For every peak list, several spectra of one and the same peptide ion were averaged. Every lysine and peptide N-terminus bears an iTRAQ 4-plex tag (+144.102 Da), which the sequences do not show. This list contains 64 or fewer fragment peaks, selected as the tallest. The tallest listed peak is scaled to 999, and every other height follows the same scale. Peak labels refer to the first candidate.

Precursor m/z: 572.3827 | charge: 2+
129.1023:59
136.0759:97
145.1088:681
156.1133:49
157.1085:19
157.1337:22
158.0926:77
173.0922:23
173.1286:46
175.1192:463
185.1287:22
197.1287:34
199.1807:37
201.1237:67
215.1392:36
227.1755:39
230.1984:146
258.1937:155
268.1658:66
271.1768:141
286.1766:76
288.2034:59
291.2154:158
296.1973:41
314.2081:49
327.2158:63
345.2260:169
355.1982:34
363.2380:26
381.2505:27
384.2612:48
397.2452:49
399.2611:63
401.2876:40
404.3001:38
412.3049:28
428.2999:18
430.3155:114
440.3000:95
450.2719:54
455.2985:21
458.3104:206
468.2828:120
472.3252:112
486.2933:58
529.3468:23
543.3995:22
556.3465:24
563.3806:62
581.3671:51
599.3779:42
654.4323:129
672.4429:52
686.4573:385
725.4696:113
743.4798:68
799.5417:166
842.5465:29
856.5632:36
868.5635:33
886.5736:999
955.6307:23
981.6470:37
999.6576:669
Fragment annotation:
ion	m/z
y1	175.12
y2	288.20
y3	401.29
y4	472.33
y6	686.46
y7	799.54
y8	886.57
b1	258.19
b2	345.23
b3	458.31
b5	672.44
b6	743.48
b7	856.56
y1-H2O	157.11
y1-NH3	158.09
y2-NH3	271.18
y3-NH3	384.26
y4-NH3	455.30
y5-NH3	556.35
y8-H2O	868.56
b2-H2O	327.22
b3-H2O	440.30
b5-H2O	654.43
b6-H2O	725.47
a1	230.20
a3	430.32
prec-H2O^2+	563.38
internal AI-CO	157.13
internal TA	173.09
internal SI-CO	173.13
internal AI	185.13
internal LT-H2O	197.13
internal IL-CO	199.18
internal SI	201.12
internal LT	215.14
internal IL	227.18
internal LTA-H2O	268.17
internal LTA	286.18
internal SIL-H2O	296.20
internal SIL	314.21
internal ILTA	399.26
intact tag	145.11
Best hit: ISILTAILR [99%]
Elemental formula: C50[13C]3H98N13[15N]O13
Theoretical neutral mass: 1142.7509 Da
Share of listed intensity explained: 76%

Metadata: Organism: Plasmodium falciparum. Spectra were acquired by HCD fragmentation.